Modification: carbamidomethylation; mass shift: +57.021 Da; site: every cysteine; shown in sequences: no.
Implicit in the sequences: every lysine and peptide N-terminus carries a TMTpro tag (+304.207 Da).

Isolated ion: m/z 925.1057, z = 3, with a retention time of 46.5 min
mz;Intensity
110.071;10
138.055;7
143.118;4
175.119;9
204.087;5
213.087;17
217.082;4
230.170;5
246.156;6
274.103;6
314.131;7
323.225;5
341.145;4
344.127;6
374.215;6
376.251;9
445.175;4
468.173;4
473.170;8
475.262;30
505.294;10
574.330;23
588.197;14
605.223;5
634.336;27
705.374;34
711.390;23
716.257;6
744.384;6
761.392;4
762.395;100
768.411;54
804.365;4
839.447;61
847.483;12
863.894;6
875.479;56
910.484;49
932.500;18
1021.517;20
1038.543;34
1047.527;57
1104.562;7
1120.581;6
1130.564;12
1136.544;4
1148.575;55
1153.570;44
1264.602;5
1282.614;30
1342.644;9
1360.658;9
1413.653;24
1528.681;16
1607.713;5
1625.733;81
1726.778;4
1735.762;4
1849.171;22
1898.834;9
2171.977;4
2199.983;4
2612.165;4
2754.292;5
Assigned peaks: 175.12 (y1 +R), 246.16 (y2 +A), 374.22 (y3 +Q), 475.26 (y4 +T), 574.33 (y5 +V), 711.39 (y6 +H), 768.41 (y7 +G), 839.45 (y8 +A), 910.48 (y9 +A), 1038.54 (y10 +Q), 1153.57 (y11 +D), 1282.61 (y12 +E), 1413.65 (y13 +M), 1528.68 (y14 +N[Deamidated]), 1625.73 (y15 +P), 1726.78 (y16 +T), 863.89 (y16^2), 1898.83 (y18 +GD), 376.25 (b1 +A), 505.29 (b2 +E), 634.34 (b3 +E), 705.37 (b4 +A), 762.40 (b5 +G), 875.48 (b6 +I), 932.50 (b7 +G), 1047.53 (b8 +D), 1148.58 (b9 +T), 1360.66 (b11 +PN[Deamidated]), 1735.76 (b14 +MED), 2199.98 (b19), 1021.52 (y10-NH3), 1136.54 (y11-NH3), 1607.71 (y15-H2O), 804.37 (y15-H2O^2), 744.38 (b5-H2O), 1130.56 (b9-H2O), 1342.64 (b11-H2O), 847.48 (a6), 1120.58 (a9), 2171.98 (a19), 213.09 (PN[Deamidated] internal), 217.08 (DT internal), 274.10 (GDT internal), 344.13 (PN[Deamidated]M internal), 445.18 (TPN[Deamidated]M internal), 473.17 (PN[Deamidated]ME internal), 588.20 (PN[Deamidated]MED internal), 716.26 (PN[Deamidated]MEDQ internal), 110.07 (Imm-H)
Candidates, best first:
- AEEAGIGDTPN[Deamidated]MEDQAAGHVTQAR | 99%
Mass error: +0.3 ppm

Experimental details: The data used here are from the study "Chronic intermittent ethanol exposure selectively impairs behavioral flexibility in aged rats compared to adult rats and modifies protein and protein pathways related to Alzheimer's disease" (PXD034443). The sample was taken from Rattus norvegicus. Sample conditions: material: hippocampus; time: young adult (8 weeks old at start); tmt mix: ethanol gavage and water gavage rats; fraction: 24. Digestion: trypsin. The measurements were made on Q Exactive HF.